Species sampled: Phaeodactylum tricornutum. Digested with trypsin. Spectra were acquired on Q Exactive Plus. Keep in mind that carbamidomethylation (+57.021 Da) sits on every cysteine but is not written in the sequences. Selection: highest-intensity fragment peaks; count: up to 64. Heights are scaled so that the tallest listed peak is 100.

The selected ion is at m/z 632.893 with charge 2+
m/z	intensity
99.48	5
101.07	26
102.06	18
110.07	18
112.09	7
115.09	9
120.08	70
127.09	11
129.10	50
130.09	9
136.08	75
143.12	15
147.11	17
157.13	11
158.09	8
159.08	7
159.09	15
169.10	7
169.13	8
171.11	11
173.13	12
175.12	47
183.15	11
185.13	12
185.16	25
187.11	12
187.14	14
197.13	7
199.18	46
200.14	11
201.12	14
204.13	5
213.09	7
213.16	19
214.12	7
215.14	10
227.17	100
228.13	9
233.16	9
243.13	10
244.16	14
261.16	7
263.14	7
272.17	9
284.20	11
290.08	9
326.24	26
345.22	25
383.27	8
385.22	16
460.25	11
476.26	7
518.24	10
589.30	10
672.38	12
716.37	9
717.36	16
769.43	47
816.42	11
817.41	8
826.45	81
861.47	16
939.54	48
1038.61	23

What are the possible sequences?
* ILVLGPPVGFPR: 99%

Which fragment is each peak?
112.09 -> imm. R-NH3, 120.08 -> imm. F, 143.12 -> int(LG-CO), 158.09 -> y(1)-NH3, 169.13 -> int(PV-CO), 171.11 -> int(LG), 175.12 -> y(1), 185.16 -> int(LV-CO), 197.13 -> int(PV), 199.18 -> a(2), 213.16 -> int(LV), 227.17 -> b(2), 326.24 -> b(3), 383.27 -> int(LVLG), 385.22 -> y(7)^2+, 476.26 -> y(4), 672.38 -> y(6), 769.43 -> y(7), 826.45 -> y(8), 939.54 -> y(9), 1038.61 -> y(10)